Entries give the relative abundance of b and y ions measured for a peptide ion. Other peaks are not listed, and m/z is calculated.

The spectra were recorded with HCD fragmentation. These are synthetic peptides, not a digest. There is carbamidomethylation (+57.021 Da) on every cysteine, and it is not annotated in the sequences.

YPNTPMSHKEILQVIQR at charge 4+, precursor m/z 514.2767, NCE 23
175.119,8.00% (y_1)
208.634,14.00% (y_3^2)
258.169,8.00% (y_4^2)
261.123,10.00% (b_2)
303.178,37.01% (y_2)
322.198,6.00% (y_5^2)
375.166,2.00% (b_3)
378.740,1.00% (y_6^2)
416.262,100.00% (y_3)
421.923,2.00% (y_10^3)
433.545,1.00% (b_11^3)
471.239,18.01% (b_12^3)
476.214,7.00% (b_4)
513.926,64.01% (b_13^3)
515.330,68.99% (y_4)
526.964,12.00% (y_13^3)
546.948,35.01% (b_14^3)
560.647,4.00% (y_14^3)
563.851,4.00% (y_9^2)
573.267,2.00% (b_5)
584.643,4.00% (b_15^3)
598.661,23.00% (y_15^3)
631.012,71.00% (y_16^3)
632.380,7.00% (y_10^2)
643.389,28.00% (y_5)
649.814,18.99% (b_11^2)
675.896,9.00% (y_11^2)
706.356,32.01% (b_12^2)
741.417,1.00% (y_12^2)
770.385,36.01% (b_13^2)
789.943,14.00% (y_13^2)
819.919,18.99% (b_14^2)
840.467,2.00% (y_14^2)

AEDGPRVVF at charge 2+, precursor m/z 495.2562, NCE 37
166.086,39.99% (y_1)
201.087,37.01% (b_2)
265.155,4.00% (y_2)
313.648,2.00% (b_6^2)
316.114,4.00% (b_3)
520.324,2.00% (y_4)
617.377,18.01% (y_5)
626.289,24.00% (b_6)
674.398,100.00% (y_6)
725.358,18.01% (b_7)
789.425,60.01% (y_7)
824.426,11.00% (b_8)
918.468,7.00% (y_8)

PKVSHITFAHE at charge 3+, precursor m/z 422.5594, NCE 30
148.060,52.00% (y_1)
226.155,23.00% (b_2)
275.161,52.98% (b_5^2)
285.119,100.00% (y_2)
325.223,8.00% (b_3)
331.703,20.00% (b_6^2)
356.156,39.99% (y_3)
382.227,11.00% (b_7^2)
412.255,5.00% (b_4)
427.711,35.01% (y_7^2)
455.761,15.00% (b_8^2)
471.227,35.01% (y_8^2)
491.279,26.00% (b_9^2)
503.225,31.01% (y_4)
520.762,38.99% (y_9^2)
549.314,52.98% (b_5)
584.809,50.98% (y_10^2)
604.273,100.00% (y_5)
717.357,37.01% (y_6)
941.448,15.00% (y_8)
981.552,6.00% (b_9)
1040.516,6.00% (y_9)

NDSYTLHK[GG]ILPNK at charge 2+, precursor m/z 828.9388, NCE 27
147.113,5.00% (y_1)
230.077,7.00% (b_2)
261.156,7.00% (y_2)
358.208,100.00% (y_3)
471.293,25.00% (y_4)
581.220,4.00% (b_5)
589.356,4.00% (y_9^2)
670.888,5.00% (y_10^2)
714.404,35.01% (y_11^2)
755.886,7.00% (b_12^2)
771.917,15.00% (y_12^2)
826.515,12.00% (y_6)
831.363,10.00% (b_7)
963.573,20.00% (y_7)
1073.501,12.00% (b_8)
1076.657,13.00% (y_8)
1177.705,10.00% (y_9)
1186.585,25.00% (b_9)
1299.669,89.99% (b_10)
1340.769,6.00% (y_10)

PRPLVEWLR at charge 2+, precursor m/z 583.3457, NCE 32
175.119,24.00% (y_1)
254.161,62.99% (b_2)
288.203,2.00% (y_2)
439.748,4.00% (b_7^2)
456.769,5.00% (y_7^2)
464.298,1.00% (b_4)
474.282,15.00% (y_3)
534.819,6.00% (y_8^2)
563.366,4.00% (b_5)
603.325,3.00% (y_4)
692.409,21.00% (b_6)
702.393,4.00% (y_5)
815.477,2.00% (y_6)
878.488,12.00% (b_7)
912.530,100.00% (y_7)
991.572,13.00% (b_8)

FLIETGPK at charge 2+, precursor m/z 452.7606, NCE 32
147.113,1.00% (y_1)
244.166,13.00% (y_2)
261.160,12.00% (b_2)
301.187,15.00% (y_3)
379.226,2.00% (y_7^2)
402.235,29.00% (y_4)
531.277,24.00% (y_5)
644.361,100.00% (y_6)
757.445,27.00% (y_7)

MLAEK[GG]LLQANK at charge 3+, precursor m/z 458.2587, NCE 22
147.113,5.00% (y_1)
230.629,1.00% (y_4^2)
245.132,28.00% (b_2)
261.156,5.00% (y_2)
287.171,5.00% (y_5^2)
316.169,4.00% (b_3)
332.193,13.00% (y_3)
343.713,2.00% (y_6^2)
344.178,3.00% (b_5^2)
400.720,5.00% (b_6^2)
445.212,4.00% (b_4)
457.262,5.00% (b_7^2)
460.251,35.01% (y_4)
464.782,10.00% (y_7^2)
521.292,2.00% (b_8^2)
529.304,16.00% (y_8^2)
556.810,4.00% (b_9^2)
564.822,100.00% (y_9^2)
573.336,26.00% (y_5)
621.364,42.99% (y_10^2)
686.420,8.00% (y_6)
800.433,7.00% (b_6)
913.518,2.00% (b_7)
928.557,3.00% (y_7)

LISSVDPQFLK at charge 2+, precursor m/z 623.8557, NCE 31
147.113,4.00% (y_1)
227.175,30.00% (b_2)
260.197,3.00% (y_2)
314.207,5.00% (b_3)
407.265,9.00% (y_3)
535.324,1.00% (y_4)
632.377,81.01% (y_5)
747.404,17.00% (y_6)
846.472,9.00% (y_7)
933.504,14.00% (y_8)
1020.536,100.00% (y_9)
1133.620,3.00% (y_10)

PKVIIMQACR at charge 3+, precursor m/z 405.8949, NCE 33
175.119,46.00% (y_1)
203.597,2.00% (y_3^2)
219.657,1.00% (b_4^2)
226.155,25.00% (b_2)
325.223,24.00% (b_3)
335.150,25.00% (y_2)
405.749,4.00% (b_7^2)
406.187,95.02% (y_3)
438.307,30.00% (b_4)
534.245,100.00% (y_4)
551.392,14.00% (b_5)
665.286,40.99% (y_5)
778.370,3.00% (y_6)
891.454,1.00% (y_7)

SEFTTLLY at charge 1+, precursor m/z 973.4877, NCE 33
217.082,100.00% (b_2)
295.165,50.83% (y_2)
364.150,69.48% (b_3)
465.198,49.15% (b_4)
566.246,27.12% (b_5)
679.330,42.38% (b_6)

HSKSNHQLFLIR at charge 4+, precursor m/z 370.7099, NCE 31
175.119,52.98% (y_1)
201.147,2.00% (y_3^2)
225.098,15.00% (b_2)
231.114,2.00% (b_6^3)
273.800,5.00% (b_7^3)
288.203,64.01% (y_2)
346.167,37.01% (b_6^2)
353.193,1.00% (b_3)
401.287,100.00% (y_3)
410.196,54.98% (b_7^2)
440.225,1.00% (b_4)
466.738,24.00% (b_8^2)
540.273,3.00% (b_9^2)
548.355,46.00% (y_4)
554.268,8.00% (b_5)
661.440,4.00% (y_5)
691.327,3.00% (b_6)